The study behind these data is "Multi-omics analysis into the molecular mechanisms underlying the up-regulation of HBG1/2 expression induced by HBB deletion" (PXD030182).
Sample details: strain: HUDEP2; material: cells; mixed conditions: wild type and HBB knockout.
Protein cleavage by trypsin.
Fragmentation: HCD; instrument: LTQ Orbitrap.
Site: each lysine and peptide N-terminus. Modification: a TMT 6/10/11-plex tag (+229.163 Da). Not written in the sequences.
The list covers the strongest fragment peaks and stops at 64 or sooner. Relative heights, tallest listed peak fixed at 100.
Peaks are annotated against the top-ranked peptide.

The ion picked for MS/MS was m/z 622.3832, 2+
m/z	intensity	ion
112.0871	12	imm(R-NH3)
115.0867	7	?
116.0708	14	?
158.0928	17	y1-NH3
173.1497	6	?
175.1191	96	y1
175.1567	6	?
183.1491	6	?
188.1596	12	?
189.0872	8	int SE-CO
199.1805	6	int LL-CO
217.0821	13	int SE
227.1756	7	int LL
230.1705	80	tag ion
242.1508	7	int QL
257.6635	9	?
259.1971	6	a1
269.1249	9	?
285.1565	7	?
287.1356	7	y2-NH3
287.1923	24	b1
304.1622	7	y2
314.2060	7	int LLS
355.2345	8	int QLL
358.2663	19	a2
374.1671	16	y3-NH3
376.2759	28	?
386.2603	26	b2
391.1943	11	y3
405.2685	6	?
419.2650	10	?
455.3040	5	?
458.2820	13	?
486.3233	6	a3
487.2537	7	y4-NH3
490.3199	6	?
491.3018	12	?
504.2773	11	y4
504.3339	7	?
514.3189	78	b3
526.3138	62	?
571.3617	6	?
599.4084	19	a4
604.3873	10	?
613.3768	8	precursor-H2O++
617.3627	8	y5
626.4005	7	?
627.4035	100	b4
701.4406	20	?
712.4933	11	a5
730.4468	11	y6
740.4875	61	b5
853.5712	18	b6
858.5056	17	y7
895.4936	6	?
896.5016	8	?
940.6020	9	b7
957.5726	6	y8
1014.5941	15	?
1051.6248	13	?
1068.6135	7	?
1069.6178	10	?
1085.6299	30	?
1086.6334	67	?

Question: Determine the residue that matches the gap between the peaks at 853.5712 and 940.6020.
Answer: Subtraction gives 87.0308, which matches the residue mass of serine (S) (87.0320).

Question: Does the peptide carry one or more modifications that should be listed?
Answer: No, none.

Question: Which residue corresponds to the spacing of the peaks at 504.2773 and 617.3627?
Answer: Gap of 113.0854 observed, consistent with residue mass 113.0841 for leucine or isoleucine (L/I).

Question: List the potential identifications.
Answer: GVQLLLSER
Est. probability: 99%

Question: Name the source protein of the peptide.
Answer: Ferroptosis suppressor protein 1 (AIFM2, Q9BRQ8), residues 200 to 208.

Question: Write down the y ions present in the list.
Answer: y1, y2, y3, y4, y5, y6, y7 and y8.

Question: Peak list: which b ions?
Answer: b1, b2, b3, b4, b5, b6 and b7.